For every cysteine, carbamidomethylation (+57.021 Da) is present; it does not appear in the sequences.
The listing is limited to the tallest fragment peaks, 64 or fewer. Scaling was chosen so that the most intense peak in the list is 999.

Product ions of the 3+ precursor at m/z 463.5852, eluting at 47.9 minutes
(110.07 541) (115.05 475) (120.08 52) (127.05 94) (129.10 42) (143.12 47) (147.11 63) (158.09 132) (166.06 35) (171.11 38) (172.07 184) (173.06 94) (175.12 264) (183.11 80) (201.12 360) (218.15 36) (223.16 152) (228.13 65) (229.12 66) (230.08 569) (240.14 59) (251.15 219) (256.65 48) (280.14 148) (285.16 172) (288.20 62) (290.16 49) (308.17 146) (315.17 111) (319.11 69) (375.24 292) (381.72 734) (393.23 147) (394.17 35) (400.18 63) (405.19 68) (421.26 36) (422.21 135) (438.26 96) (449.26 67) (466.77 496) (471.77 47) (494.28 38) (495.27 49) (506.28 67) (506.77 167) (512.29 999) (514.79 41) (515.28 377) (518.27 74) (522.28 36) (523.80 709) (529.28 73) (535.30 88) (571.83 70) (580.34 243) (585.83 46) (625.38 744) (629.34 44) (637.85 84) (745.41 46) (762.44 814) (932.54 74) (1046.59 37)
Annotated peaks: y1 +R 175.12; y2 +I 288.20; y3 +S 375.24; y4 +H 512.29; y4++ 256.65; y5 +I 625.38; y6 +H 762.44; y6++ 381.72; y7++ +I 438.26; y8 +G 932.54; y8++ 466.77; y9 +N 1046.59; y9++ 523.80; y10++ +L 580.34; y11++ +D 637.85; b2 +GG 115.05; b3 +D 230.08; y1-NH3 158.09; y4-H2O 494.28; y4-NH3 495.27; y6-NH3 745.41; y9-H2O++ 514.79; y9-NH3++ 515.28; y10-NH3++ 571.83; y11-NH3++ 629.34; internal-GI-CO 143.12; internal-GI 171.11; internal-NG 172.07; internal-GD 173.06; internal-SI-H2O 183.11; internal-SI 201.12; internal-IH-CO 223.16; internal-LN 228.13; internal-DL 229.12; internal-IH 251.15; internal-LNG 285.16; internal-GIH 308.17; internal-GDLN 400.18; internal-GIHI 421.26; internal-NGIH 422.21; immonium H 110.07
Putative peptide: GGDLNGIHIHSIR (confident, 99%)
Modifications: none | Matched intensity: 86% | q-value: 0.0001 | Source protein: 4-hydroxy-tetrahydrodipicolinate reductase (dapB, A0A857DHI2) | Species: Dehalobacter restrictus | Observed mass: 1387.734 Da | Residues whose order the peaks leave open: none

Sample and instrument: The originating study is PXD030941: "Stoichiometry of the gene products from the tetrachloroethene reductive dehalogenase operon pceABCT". Organism(s): Dehalobacter restrictus. The proteins underwent trypsin digestion. For these measurements the instrument was Orbitrap Exploris 480 and fragmentation was done by HCD.